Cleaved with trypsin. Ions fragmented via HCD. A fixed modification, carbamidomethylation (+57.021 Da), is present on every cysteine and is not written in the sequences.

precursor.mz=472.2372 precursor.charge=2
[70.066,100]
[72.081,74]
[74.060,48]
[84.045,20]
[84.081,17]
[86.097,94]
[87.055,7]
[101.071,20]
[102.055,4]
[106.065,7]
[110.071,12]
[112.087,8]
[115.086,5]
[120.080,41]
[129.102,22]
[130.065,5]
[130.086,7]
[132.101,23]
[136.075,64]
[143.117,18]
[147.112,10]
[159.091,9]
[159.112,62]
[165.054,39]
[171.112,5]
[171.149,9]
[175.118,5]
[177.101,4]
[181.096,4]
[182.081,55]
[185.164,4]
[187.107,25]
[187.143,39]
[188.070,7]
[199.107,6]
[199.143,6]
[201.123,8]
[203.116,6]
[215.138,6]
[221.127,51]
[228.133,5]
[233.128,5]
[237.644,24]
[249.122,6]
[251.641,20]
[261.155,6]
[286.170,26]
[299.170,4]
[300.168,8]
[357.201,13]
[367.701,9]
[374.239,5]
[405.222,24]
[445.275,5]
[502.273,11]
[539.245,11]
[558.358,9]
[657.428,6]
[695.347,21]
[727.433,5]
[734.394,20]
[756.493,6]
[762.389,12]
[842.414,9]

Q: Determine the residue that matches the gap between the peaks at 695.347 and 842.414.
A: The gap is 147.067, which matches phenylalanine (F), residue mass 147.068.

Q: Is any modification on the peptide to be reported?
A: No reportable modification.

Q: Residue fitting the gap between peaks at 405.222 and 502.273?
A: That is a gap of 97.051, so it matches proline (P) (residue mass 97.053).

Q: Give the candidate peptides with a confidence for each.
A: TFRPPYY
Match confidence: very strong

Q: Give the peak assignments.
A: [(70.066, "imm P"), (136.075, "imm Y"), (182.081, "y1"), (221.127, "a2"), (74.060, "a1"), (120.080, "imm F"), (405.222, "b3"), (695.347, "y5"), (251.641, "b4^2"), (734.394, "a6"), (762.389, "b6"), (502.273, "b4"), (539.245, "y4"), (842.414, "y6"), (300.168, "b5^2"), (112.087, "imm R-NH3"), (249.122, "b2")]

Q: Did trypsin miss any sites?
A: No missed cleavages.

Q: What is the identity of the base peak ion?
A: Ion: imm P. m/z: 70.066. Corresponds to the immonium ion of proline.